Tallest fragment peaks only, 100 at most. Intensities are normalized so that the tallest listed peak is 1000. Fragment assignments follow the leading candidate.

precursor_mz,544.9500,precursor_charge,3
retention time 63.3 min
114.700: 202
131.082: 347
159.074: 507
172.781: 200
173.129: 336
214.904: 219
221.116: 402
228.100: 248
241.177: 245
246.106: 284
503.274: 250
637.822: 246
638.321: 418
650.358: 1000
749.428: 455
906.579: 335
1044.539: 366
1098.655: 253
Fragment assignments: {"a2": 131.082, "b2": 159.074, "b3-H2O": 228.100, "b3": 246.106, "y11(2+)": 637.822, "y5": 650.358, "y6": 749.428, "y9": 1044.539}
Call: TGSITEASHVFQISR (probable, 90%)
PTMs: none | Calculated monoisotopic mass: 1631.8267 Da | Error: +0.9 ppm | Bond coverage: 6 of 14 | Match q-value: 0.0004 | Precursor neutral mass: 1631.828 Da | Residues whose order the peaks leave open: T1-G2, T5-E6, A7-H9, F11-R15

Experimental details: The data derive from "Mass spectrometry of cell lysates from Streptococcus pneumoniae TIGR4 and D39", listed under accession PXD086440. Species listed for the study: Streptococcus pneumoniae TIGR4 and Streptococcus pneumoniae D39. enzyme=trypsin. The spectra come from Q Exactive HF, and fragmentation was by HCD.